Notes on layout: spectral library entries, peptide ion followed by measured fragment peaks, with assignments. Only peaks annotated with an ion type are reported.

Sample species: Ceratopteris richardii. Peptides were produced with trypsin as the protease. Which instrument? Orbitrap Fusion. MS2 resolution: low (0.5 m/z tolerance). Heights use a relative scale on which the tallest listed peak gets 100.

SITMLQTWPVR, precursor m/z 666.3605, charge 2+
mz[371.29]=45 = y3
mz[415.31]=8 = b4-H2O
mz[557.29]=40 = y4
mz[558.31]=17 = y4 isotope
mz[566.39]=36 = y9²⁺
mz[657.49]=100 = parent-H2O²⁺
mz[658.39]=29 = y5
mz[659.58]=9 = y5 isotope
mz[757.41]=15 = b7-H2O
mz[775.40]=18 = b7
mz[786.46]=28 = y6
mz[787.38]=10 = y6 isotope
mz[899.45]=15 = y7
mz[943.43]=23 = b8-H2O
mz[944.61]=9 = b8-H2O isotope
mz[961.47]=23 = b8
mz[1131.57]=9 = y9
mz[1157.61]=12 = b10
Probability correct: 0.99

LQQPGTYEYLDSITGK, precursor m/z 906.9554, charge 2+
mz[370.28]=15 = b3
mz[505.40]=5 = y5
mz[620.34]=7 = y6
mz[722.46]=11 = y13²⁺
mz[733.38]=9 = y7
mz[777.62]=41 = y14-H2O²⁺
mz[786.51]=47 = y14²⁺
mz[788.34]=8 = b7
mz[896.60]=12 = y8
mz[897.58]=15 = parent-H2O²⁺
mz[1025.43]=10 = y9
mz[1346.52]=6 = y12
mz[1443.61]=100 = y13
mz[1444.62]=79 = y13 isotope
mz[1554.88]=6 = y14-NH3
mz[1571.62]=12 = y14
mz[1572.67]=5 = y14 isotope
Probability correct: 0.99